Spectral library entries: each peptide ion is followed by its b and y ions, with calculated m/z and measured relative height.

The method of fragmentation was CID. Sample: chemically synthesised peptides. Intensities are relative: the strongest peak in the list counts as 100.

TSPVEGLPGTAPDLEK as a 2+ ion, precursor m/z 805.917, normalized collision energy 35
276.16 <1> = y2;
286.14 <1> = b3;
385.21 <2> = b4;
389.24 <1> = y3;
464.24 <1> = y9++;
504.27 <1> = y4;
514.25 <7> = b5;
520.78 <1> = y10++;
549.30 <1> = y11++;
571.27 <2> = b6;
601.32 <13> = y5;
663.35 <1> = y13++;
672.36 <7> = y6;
684.36 <28> = b7;
711.88 <46> = y14++;
755.39 <2> = y15++;
773.40 <8> = y7;
781.41 <3> = b8;
830.43 <3> = y8;
838.43 <1> = b9;
927.48 <100> = y9;
939.48 <5> = b10;
1010.52 <7> = b11;
1040.56 <4> = y10;
1097.58 <33> = y11;
1107.57 <1> = b12;
1222.59 <1> = b13;
1226.63 <10> = y12;
1325.69 <1> = y13;
1335.68 <1> = b14;
1422.75 <1> = y14;
1464.72 <3> = b15;
1509.78 <1> = y15

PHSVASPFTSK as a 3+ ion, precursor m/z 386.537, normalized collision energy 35
118.06 <1> = b2++;
147.11 <1> = y1;
168.10 <1> = y3++;
211.11 <2> = b4++;
234.14 <1> = y2;
235.12 <3> = b2;
241.63 <1> = y4++;
246.63 <5> = b5++;
290.15 <100> = b6++;
290.16 <100> = y5++;
322.15 <1> = b3;
333.68 <19> = y6++;
335.19 <8> = y3;
338.67 <4> = b7++;
369.20 <7> = y7++;
412.21 <3> = b8++;
418.73 <1> = y8++;
421.22 <6> = b4;
462.25 <1> = y9++;
462.73 <1> = b9++;
482.26 <12> = y4;
492.26 <11> = b5;
506.25 <1> = b10++;
579.29 <52> = b6;
579.31 <52> = y5;
666.35 <5> = y6;
676.34 <1> = b7;
737.38 <1> = y7;
823.41 <1> = b8

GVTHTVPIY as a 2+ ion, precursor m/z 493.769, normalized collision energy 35
157.10 <1> = b2;
182.08 <45> = y1;
198.11 <1> = b4++;
258.14 <1> = b3;
295.17 <3> = y2;
298.16 <1> = b6++;
346.69 <8> = b7++;
365.20 <1> = y6++;
392.22 <63> = y3;
395.20 <9> = b4;
403.23 <19> = b8++;
415.72 <1> = y7++;
465.26 <1> = y8++;
592.33 <1> = y5;
595.32 <65> = b6;
692.37 <4> = b7;
729.39 <1> = y6;
805.46 <100> = b8;
830.44 <1> = y7

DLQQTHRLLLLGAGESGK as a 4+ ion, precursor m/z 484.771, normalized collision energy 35
146.09 <1> = y3++;
147.11 <1> = y1;
204.13 <1> = y2;
210.61 <1> = y4++;
229.12 <1> = b2;
239.12 <6> = y5++;
274.64 <11> = y6++;
291.17 <9> = y3;
303.15 <23> = y7++;
331.51 <1> = b8+++;
357.18 <2> = b3;
359.69 <8> = y8++;
362.17 <1> = b6++;
369.21 <1> = b9+++;
405.25 <1> = y12+++;
406.90 <3> = b10+++;
416.23 <1> = y9++;
420.21 <7> = y4;
440.23 <1> = b7++;
444.60 <11> = b11+++;
450.93 <1> = y13+++;
463.61 <17> = b12+++;
472.77 <2> = y10++;
477.23 <53> = y5;
496.77 <1> = b8++;
506.29 <7> = b14+++;
527.30 <1> = y15+++;
529.32 <1> = y11++;
548.27 <8> = y6;
549.31 <6> = b15+++;
553.31 <7> = b9++;
569.99 <6> = y16+++;
578.32 <2> = b16+++;
586.28 <1> = b5;
597.32 <1> = b17+++;
605.29 <32> = y7;
607.37 <3> = y12++;
609.85 <54> = b10++;
666.39 <31> = b11++;
675.90 <1> = y13++;
694.90 <100> = b12++;
718.37 <1> = y8;
723.34 <1> = b6;
726.42 <1> = y14++;
730.42 <18> = b13++;
758.93 <4> = b14++;
790.45 <1> = y15++;
823.45 <1> = b15++;
831.46 <1> = y9;
854.48 <1> = y16++;
879.44 <1> = b7;
895.48 <1> = b17++;
992.53 <1> = b8

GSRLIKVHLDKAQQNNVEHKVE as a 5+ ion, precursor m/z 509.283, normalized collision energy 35
148.06 <4> = y1;
151.08 <1> = b3++;
207.63 <1> = b4++;
214.45 <1> = y5+++;
219.15 <1> = b6+++;
247.13 <7> = y2;
247.47 <7> = y6+++;
252.17 <2> = b7+++;
256.64 <31> = y4++;
264.17 <1> = b5++;
285.48 <1> = y7+++;
297.86 <2> = b8+++;
301.16 <4> = b3;
321.17 <5> = y5++;
323.50 <1> = y8+++;
328.22 <2> = b6++;
366.18 <7> = y9+++;
370.70 <12> = y6++;
373.89 <3> = b10+++;
375.22 <34> = y3;
408.87 <4> = y10+++;
414.25 <9> = b4;
416.59 <7> = b11+++;
427.72 <13> = y7++;
432.55 <21> = y11+++;
440.27 <38> = b12+++;
446.28 <66> = b8++;
475.25 <10> = y12+++;
484.74 <11> = y8++;
502.82 <1> = b9++;
512.28 <19> = y4;
513.59 <14> = y13+++;
525.64 <14> = b14+++;
527.33 <29> = b5;
548.77 <33> = y9++;
612.80 <9> = y10++;
624.38 <62> = b11++;
629.99 <52> = y16+++;
641.33 <100> = y5;
648.32 <11> = y11++;
655.42 <48> = b6;
659.90 <6> = b12++;
672.69 <12> = y17+++;
677.71 <30> = b18+++;
710.39 <1> = y18+++;
712.37 <8> = y12++;
723.39 <21> = b19+++;
723.93 <21> = b13++;
740.39 <9> = y6;
748.08 <1> = y19+++;
754.49 <20> = b7;
769.88 <6> = y13++;
787.96 <5> = b14++;
799.12 <2> = b21+++;
800.12 <1> = y20+++;
826.42 <8> = y14++;
844.98 <3> = b15++;
854.44 <2> = y7;
891.55 <1> = b8;
894.95 <2> = y15++;
902.00 <3> = b16++;
944.49 <1> = y16++;
951.54 <1> = b17++;
968.48 <2> = y8;
1004.64 <1> = b9;
1008.53 <1> = y17++;
1016.06 <1> = b18++;
1084.59 <1> = b19++;
1096.54 <1> = y9;
1119.66 <1> = b10;
1121.62 <1> = y19++;
1148.64 <1> = b20++;
1224.60 <1> = y10

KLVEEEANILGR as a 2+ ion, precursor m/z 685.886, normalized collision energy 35
232.14 <10> = y2;
242.19 <5> = b2;
322.20 <1> = y6++;
341.25 <10> = b3;
345.22 <14> = y3;
364.69 <1> = b6++;
400.21 <1> = b7++;
451.24 <1> = y8++;
457.23 <1> = b8++;
458.31 <10> = y4;
470.30 <7> = b4;
515.76 <1> = y9++;
565.30 <1> = y10++;
570.32 <1> = b10++;
572.35 <21> = y5;
598.83 <1> = b11++;
599.34 <9> = b5;
621.84 <3> = y11++;
643.39 <42> = y6;
728.38 <10> = b6;
772.43 <52> = y7;
799.42 <8> = b7;
901.47 <68> = y8;
913.46 <5> = b8;
1026.55 <11> = b9;
1030.52 <86> = y9;
1129.58 <100> = y10;
1139.63 <14> = b10;
1196.65 <4> = b11;
1242.67 <48> = y11